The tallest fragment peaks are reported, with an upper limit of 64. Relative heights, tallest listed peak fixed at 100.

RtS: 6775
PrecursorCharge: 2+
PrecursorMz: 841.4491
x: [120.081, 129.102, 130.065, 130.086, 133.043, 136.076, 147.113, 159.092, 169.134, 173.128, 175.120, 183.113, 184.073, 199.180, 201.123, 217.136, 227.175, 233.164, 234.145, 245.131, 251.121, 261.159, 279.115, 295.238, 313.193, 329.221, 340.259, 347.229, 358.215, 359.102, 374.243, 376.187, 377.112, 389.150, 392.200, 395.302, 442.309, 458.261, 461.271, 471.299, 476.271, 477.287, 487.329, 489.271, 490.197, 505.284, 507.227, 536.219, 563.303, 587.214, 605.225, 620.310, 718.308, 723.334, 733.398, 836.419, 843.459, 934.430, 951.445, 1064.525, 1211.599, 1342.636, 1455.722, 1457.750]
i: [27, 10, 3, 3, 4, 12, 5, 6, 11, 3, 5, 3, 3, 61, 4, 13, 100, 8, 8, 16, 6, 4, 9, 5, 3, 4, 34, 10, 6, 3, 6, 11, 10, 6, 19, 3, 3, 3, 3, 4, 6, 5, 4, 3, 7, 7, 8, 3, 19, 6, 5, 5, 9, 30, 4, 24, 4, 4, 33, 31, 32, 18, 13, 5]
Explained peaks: y(1)+ (147.113) | y(2)+ (234.145) | y(3)+ (347.229) | y(4)+ (476.271) | y(5)+ (563.303) | y(6)+ (723.334) | y(7)+ (836.419) | y(8)+ (951.445) | y(9)+ (1064.525) | y(10)+ (1211.599) | y(11)+ (1342.636) | y(12)+ (1455.722) | b(2)+ (227.175) | b(3)+ (340.259) | b(4)+ (471.299) | y(1)-H2O+ (129.102) | y(1)-NH3+ (130.086) | y(3)-H2O+ (329.221) | y(4)-H2O+ (458.261) | a(2)+ (199.180) | internal-LS-CO (173.128) | internal-LS-H2O (183.113) | internal-LS (201.123) | internal-LM-CO (217.136) | internal-FL-CO (233.164) | internal-LM (245.131) | internal-MF-CO (251.121) | internal-FL (261.159) | internal-MF (279.115) | internal-LLM (358.215) | internal-C[Carbamidomethyl]SE-H2O (359.102) | internal-FLD (376.187) | internal-C[Carbamidomethyl]SE (377.112) | internal-DIC[Carbamidomethyl] (389.150) | internal-LMF (392.200) | internal-FLDI (489.271) | internal-IC[Carbamidomethyl]SE (490.197) | internal-LLMF (505.284) | internal-MFLD (507.227) | imm. F (120.081) | imm. C(cam) (133.043)
Putative peptide: ILLMFLDIC[Carbamidomethyl]SELSK
How sure: 0.99

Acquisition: The material is from Ovis aries. Recorded for this sample: strain: hair sheep. Protein cleavage by trypsin. Spectra were acquired on Q Exactive Plus.